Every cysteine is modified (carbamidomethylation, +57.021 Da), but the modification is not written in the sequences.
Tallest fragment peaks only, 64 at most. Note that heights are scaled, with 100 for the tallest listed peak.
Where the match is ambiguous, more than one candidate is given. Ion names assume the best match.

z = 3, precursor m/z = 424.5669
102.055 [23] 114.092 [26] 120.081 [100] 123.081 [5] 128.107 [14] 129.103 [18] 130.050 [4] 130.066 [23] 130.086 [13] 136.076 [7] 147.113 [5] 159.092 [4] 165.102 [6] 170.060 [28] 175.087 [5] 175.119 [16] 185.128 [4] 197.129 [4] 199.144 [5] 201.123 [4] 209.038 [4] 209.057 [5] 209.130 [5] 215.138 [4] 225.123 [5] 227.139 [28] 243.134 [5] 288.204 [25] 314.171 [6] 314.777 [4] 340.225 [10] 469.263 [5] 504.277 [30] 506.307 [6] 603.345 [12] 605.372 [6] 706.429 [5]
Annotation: y1 +R 175.12, y2 +L 288.20, y3^2 +E 209.13, y4 +S 504.28, y5 +V 603.35, b2 +(ac)-LA 227.14, b3 +L 340.23, b4 +E 469.26, a1 128.11, a2 199.14, int. ALE 314.17, imm. E 102.06
Likeliest peptide: (ac)-LALEAEVSELR, probable, 85% or something else, unlikely, 15%
Modifications: acetylation on the N-terminus
Chemical formula: C55H94N14O20
Theoretical neutral mass: 1270.6769 Da
Precursor error: +1.6 ppm
Matched intensity: 38%
Cleavages seen: 8 of 10
Protein match: Myosin-14 (MYH14, Q7Z406)
Protein positions: 1244-1254
Observed mass: 1270.679 Da

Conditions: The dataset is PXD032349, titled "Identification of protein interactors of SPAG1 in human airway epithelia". Taxonomy: Homo sapiens. Protease used: trypsin. Data were collected with HCD fragmentation on Q Exactive HF.